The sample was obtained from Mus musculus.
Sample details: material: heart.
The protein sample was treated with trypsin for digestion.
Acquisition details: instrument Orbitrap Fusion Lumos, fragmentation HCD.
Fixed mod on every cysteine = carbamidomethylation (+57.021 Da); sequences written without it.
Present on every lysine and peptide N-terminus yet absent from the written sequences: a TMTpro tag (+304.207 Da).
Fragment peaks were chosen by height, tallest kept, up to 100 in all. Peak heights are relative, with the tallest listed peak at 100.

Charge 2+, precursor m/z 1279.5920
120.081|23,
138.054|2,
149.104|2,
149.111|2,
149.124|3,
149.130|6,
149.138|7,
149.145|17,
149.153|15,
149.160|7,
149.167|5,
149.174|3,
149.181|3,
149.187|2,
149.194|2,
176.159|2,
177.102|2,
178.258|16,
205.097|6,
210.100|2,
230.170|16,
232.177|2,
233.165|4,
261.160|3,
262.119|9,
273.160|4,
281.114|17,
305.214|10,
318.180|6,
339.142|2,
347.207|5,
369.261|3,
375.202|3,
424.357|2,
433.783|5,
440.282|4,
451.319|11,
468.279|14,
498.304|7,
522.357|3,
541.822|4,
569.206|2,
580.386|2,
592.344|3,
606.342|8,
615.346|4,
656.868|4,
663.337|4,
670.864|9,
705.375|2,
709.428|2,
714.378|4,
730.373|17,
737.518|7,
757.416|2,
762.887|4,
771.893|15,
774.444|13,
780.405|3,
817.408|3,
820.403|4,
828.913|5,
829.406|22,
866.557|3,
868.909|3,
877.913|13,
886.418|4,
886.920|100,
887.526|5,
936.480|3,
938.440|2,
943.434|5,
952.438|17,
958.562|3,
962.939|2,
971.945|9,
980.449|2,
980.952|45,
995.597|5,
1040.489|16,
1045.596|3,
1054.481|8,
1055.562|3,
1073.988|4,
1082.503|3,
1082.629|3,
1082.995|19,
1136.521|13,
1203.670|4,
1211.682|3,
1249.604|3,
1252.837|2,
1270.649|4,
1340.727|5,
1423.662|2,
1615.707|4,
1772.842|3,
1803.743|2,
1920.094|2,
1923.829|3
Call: KEESEESDDDMGFGLFD (very strong)
Chemical formula: C97[13C]14H166N20[15N]4O42S; Monoisotopic mass: 2557.1663 Da; Intensity explained: 52%; Backbone bonds with an ion: 14 of 16; Measured neutral mass: 2557.169 Da
What each peak is:
immonium F	120.081
internal-GF-CO	177.102
internal-GF	205.097
internal-LF-CO	233.165
internal-LF	261.160
internal-GFG	262.119
y2	281.114
intact tag	305.214
internal-FGL	318.180
internal-GFGL	375.202
b1	737.518
b8-H2O++	762.887
b8++	771.893
b9-H2O++	820.403
b9++	829.406
b2	866.557
b10-H2O++	877.913
b10++	886.920
b11-H2O++	943.434
b11++	952.438
b12-H2O++	971.945
b12++	980.952
b3	995.597
b13++	1054.481
b14-H2O++	1073.988
b4	1082.629
b14++	1082.995
b5	1211.682
b6	1340.727
b10	1772.842